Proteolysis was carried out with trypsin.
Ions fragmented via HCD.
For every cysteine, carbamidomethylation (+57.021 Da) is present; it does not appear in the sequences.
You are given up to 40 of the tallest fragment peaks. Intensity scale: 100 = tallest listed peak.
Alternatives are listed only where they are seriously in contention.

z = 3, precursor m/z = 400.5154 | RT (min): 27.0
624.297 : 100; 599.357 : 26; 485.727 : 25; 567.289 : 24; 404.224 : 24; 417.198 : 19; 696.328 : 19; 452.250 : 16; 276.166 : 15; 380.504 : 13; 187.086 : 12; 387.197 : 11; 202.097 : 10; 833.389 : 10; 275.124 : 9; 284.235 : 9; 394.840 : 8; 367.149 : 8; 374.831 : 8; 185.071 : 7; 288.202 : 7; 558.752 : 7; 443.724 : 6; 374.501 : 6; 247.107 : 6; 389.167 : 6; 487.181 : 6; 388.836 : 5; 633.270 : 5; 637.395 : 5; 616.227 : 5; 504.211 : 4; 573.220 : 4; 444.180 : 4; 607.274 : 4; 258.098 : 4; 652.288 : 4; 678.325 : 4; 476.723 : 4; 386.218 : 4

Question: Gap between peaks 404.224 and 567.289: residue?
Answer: The interval measures 163.065 and matches tyrosine (Y), residue mass 163.063.

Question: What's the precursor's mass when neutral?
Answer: Using (m/z − 1.00728) × 3, the mass is 1198.524 Da.

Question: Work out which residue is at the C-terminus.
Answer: Residue: arginine (R).

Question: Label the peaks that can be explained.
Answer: y2 (276.166), y3 (404.224), y4 (567.289), y5 (696.328), y6 (833.389), y6^2+ (417.198), y7^2+ (485.727), b2 (367.149), b3 (504.211), y3-H2O (386.218), y3-NH3 (387.197), y5-H2O (678.325), y7-H2O^2+ (476.723), a1 (202.097), precursor-NH3^3+ (394.840), internal HH (275.124)

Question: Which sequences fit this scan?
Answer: (carb)-WHHEYQTR
How sure: very high

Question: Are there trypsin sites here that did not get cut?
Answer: No missed cleavages.

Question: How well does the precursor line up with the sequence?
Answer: The mass error is -2.0 ppm, as the calculated m/z is 400.5162.

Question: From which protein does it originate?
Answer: Lipopolysaccharide-responsive and beige-like anchor protein (LRBA, P50851), residues 2855 to 2862.